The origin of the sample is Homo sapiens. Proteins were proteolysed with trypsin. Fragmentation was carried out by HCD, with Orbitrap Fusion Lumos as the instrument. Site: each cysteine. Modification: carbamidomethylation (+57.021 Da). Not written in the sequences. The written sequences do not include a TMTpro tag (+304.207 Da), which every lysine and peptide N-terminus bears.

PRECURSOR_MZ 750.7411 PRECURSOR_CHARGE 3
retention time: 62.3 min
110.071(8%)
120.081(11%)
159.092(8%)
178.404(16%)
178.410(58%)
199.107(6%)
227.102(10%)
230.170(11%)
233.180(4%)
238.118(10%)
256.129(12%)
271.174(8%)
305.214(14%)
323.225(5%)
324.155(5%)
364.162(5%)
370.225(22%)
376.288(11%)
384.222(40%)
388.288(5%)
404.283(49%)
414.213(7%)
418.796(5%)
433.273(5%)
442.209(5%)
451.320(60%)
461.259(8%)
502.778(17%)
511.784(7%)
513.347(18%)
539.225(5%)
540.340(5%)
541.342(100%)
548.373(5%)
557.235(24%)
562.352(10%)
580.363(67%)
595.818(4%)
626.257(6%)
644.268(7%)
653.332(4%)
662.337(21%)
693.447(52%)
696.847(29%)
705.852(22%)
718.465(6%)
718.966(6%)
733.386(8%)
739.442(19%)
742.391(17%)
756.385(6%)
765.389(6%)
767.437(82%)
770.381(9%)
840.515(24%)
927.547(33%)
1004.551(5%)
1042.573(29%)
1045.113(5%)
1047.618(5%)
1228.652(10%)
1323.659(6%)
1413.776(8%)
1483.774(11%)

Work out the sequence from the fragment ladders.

A precursor at m/z 750.7411 with charge 3+ means a neutral mass of 2249.201 Da.

From the C-terminus, the y series, with water plus one proton (19.018) as its origin:
y1 451.320: +432.302 = K(+304.21)
y2 580.363: +129.043 = E
y3 693.447: +113.084 = L/I
y4 840.515: +147.068 = F
y5 927.547: +87.032 = S
y6 1042.573: +115.026 = D
y7 1228.652: +186.079 = W
y ion 1483.774: +255.122 = residues not identified by this step
From the final y ion to the whole peptide (MH+): 766.43 = residues not identified by this step

Series: b; read from: N-terminus; start: a proton (1.007):
b1 404.283: +403.276 = V with the terminal +304.21
b2 541.342: +137.059 = H
b4 767.437: +226.095 = perhaps E + P (order unknown)
b ion 1323.659: +556.222 = residues not identified by this step

From these steps alone: VH{226.095}{255.122}WDSFLEK. L stands for leucine or isoleucine, which have the same mass.

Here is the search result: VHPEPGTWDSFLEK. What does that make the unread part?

PE weighs 226.095, for the gap of 226.095.
PGT weighs 255.122, for the gap of 255.122.
The whole peptide comes to 2249.198 Da, against 2249.201 measured.

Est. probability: 0.99
Peak assignments: b2 (541.342), b4 (767.437), y2 (580.363), y1 (451.320), y3 (693.447), b1 (404.283), b4 2+ (384.222), y5 (927.547), b10-H2O 2+ (696.847), y6 (1042.573), y4 (840.515), int. PGTWD (557.235), b10 2+ (705.852), b9 2+ (662.337), a4 (739.442), a2 (513.347), y10 2+ (742.391), b7-H2O 2+ (502.778), tag ion (305.214), int. PGT (256.129), y10 (1483.774), a1 (376.288), F immonium (120.081), int. PE (227.102), int. PGT-H2O (238.118), y2-H2O (562.352), y7 (1228.652), b11-H2O 2+ (770.381), b2 2+ (271.174), W immonium (159.092), y10-H2O 2+ (733.386), b6 2+ (461.259), H immonium (110.071), b7 2+ (511.784), int. PGTWDS (644.268), int. PE-CO (199.107), b9 (1323.659), int. PEP (324.155), int. PGTW (442.209), int. HPE (364.162), b7-H2O (1004.551), b9-H2O 2+ (653.332), b8-H2O 2+ (595.818)